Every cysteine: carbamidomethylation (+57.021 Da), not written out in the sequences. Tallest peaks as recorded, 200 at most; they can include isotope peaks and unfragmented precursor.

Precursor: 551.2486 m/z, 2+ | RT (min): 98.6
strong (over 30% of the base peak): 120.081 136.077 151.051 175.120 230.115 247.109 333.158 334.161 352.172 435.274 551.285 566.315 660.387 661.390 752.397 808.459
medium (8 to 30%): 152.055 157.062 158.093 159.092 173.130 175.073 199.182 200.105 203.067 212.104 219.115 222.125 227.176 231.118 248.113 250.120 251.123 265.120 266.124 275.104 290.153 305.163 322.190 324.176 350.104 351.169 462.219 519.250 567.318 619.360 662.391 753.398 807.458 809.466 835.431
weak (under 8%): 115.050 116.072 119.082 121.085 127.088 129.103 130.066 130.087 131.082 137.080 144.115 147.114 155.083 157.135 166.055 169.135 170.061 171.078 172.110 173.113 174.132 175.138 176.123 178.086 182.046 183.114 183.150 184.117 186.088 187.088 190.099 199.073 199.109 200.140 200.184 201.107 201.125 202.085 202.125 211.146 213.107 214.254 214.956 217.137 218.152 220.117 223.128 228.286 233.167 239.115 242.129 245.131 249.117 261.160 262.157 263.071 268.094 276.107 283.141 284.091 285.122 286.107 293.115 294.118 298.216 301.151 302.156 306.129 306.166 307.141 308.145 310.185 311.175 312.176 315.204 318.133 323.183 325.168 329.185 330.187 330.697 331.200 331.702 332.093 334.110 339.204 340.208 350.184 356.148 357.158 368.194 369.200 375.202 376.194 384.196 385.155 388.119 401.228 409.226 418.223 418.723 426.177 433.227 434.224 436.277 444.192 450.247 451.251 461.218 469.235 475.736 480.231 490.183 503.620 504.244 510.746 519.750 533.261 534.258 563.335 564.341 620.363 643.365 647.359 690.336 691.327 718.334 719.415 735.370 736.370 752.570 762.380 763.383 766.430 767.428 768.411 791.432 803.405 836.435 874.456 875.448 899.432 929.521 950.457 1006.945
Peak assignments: 175.120 y1, 322.190 y2, 435.274 y3, 566.315 y4, 752.397 y5, 899.432 y6, 203.067 b2, 350.104 b3, 158.093 y1-NH3, 305.163 y2-NH3, 735.370 y5-NH3, 835.431 y6-CH4SO, 950.457 y7-CH4SO, 286.107 b3-CH4SO, 332.093 b3-H2O, 175.073 a2, 519.250 precursor-CH4SO²⁺, 120.081 imm F, 159.092 imm W, 121.085 imm F+i, 176.123 y1+i, 306.166 y2-NH3+i, 436.277 y3+i, 519.750 precursor-CH4SO²⁺+i, 567.318 y4+i, 736.370 y5-NH3+i, 753.398 y5+i, 836.435 y6-CH4SO+i
Best match: SDM[Oxidation]WMIFR
How sure: almost certain
Also possible: none close
Modifications: oxidation on M3; Chemical formula: C49H72N12O13S2; Explained intensity: 24%; Bond coverage: 6 of 7; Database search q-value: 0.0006; Stretches of unproven order: S1-D2

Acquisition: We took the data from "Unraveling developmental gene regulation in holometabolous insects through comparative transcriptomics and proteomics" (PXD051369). Sample: Bombyx mori. Conditions of this sample: material: whole animal; time: egg, freshly laid (white); stage: egg. The digestion used trypsin. Acquired on Orbitrap Exploris 480 with HCD.